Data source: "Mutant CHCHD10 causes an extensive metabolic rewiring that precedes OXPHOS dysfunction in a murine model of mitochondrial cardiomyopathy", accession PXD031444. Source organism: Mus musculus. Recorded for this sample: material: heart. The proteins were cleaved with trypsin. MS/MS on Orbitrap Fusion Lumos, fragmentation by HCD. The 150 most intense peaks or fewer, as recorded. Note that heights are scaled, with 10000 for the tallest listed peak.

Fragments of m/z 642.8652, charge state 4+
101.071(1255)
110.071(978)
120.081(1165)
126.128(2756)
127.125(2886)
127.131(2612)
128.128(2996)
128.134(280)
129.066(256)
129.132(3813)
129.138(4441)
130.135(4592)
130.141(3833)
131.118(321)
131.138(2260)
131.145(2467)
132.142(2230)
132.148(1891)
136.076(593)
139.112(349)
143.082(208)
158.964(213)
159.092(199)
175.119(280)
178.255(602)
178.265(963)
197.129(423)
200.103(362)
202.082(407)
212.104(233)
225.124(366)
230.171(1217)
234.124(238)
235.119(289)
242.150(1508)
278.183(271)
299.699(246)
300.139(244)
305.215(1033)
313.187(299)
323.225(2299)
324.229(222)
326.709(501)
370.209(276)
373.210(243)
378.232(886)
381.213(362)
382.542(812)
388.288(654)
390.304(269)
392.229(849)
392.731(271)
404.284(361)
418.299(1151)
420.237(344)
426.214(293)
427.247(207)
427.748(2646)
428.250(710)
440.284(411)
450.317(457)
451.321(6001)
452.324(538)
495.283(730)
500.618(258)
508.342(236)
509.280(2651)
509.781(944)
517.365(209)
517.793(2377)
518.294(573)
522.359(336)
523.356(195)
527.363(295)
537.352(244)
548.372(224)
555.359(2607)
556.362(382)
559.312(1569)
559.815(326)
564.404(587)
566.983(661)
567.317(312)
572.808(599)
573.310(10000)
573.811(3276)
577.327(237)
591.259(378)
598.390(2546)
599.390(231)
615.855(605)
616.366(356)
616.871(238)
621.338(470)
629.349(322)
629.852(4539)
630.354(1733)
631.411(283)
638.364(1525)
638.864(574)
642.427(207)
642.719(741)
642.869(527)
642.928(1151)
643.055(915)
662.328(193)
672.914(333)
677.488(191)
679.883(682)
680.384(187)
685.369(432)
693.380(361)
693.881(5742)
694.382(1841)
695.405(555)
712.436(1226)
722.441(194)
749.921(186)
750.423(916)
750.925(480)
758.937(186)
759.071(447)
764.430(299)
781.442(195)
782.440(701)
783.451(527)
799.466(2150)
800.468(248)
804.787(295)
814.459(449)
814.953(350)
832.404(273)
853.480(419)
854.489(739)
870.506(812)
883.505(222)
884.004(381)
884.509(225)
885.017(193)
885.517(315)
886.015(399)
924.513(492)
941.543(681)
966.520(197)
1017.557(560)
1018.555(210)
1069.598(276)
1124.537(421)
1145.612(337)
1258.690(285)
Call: (tmtpro)-IHPMAYQLQLQAASNFK(tmtpro)
Assignment confidence: 99%
Modifications: a TMTpro tag on the N-terminus and a TMTpro tag on K17 | Elemental formula: C105[13C]14H188N26[15N]4O30S | Calculated monoisotopic mass: 2567.4179 Da | Intensity explained: 76% | Bonds covered: 16 of 16 | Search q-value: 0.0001 | Protein match: Casein kinase II subunit beta (Csnk2b, P67871) | Location: 192-208 | Residues the ladder does not order: none
Labelled peaks:
101.071 imm Q
110.071 imm H
120.081 imm F
126.128 reporter ion
127.125 reporter ion
127.131 reporter ion
128.128 reporter ion
128.134 reporter ion
129.132 reporter ion
129.138 reporter ion
130.135 reporter ion
130.141 reporter ion
131.138 reporter ion
131.145 reporter ion
132.142 reporter ion
132.148 reporter ion
136.076 imm Y
143.082 int AA
200.103 int QA
202.082 int SN
235.119 int HP
242.150 int QL
278.183 b2++
299.699 y2++
300.139 int PMA
305.215 tag ion
313.187 int LQA
326.709 b3++
370.209 int QLQ
390.304 a1
392.229 b4++
392.731 b4++ 13C
418.299 b1
427.748 b5++
428.250 b5++ 13C
451.321 y1
452.324 y1 13C
509.280 b6++
509.781 b6++ 13C
527.363 a2
537.352 b2-H2O
555.359 b2
556.362 b2 13C
573.310 b7++
573.811 b7++ 13C
591.259 int PMAYQ
598.390 y2
599.390 y2 13C
621.338 b8-NH3++
629.852 b8++
630.354 b8++ 13C
638.364 prec-H2O++++
685.369 b9-NH3++
693.881 b9++
694.382 b9++ 13C
695.405 y3-NH3
712.436 y3
750.423 b10++
750.925 b10++ 13C
782.440 y4-NH3
783.451 y4-NH3 13C
799.466 y4
800.468 y4 13C
814.459 b11++
853.480 y5-NH3
854.489 b5
870.506 y5
924.513 y6-NH3
941.543 y6
1017.557 b6
1018.555 b6 13C
1069.598 y7
1145.612 b7
1258.690 b8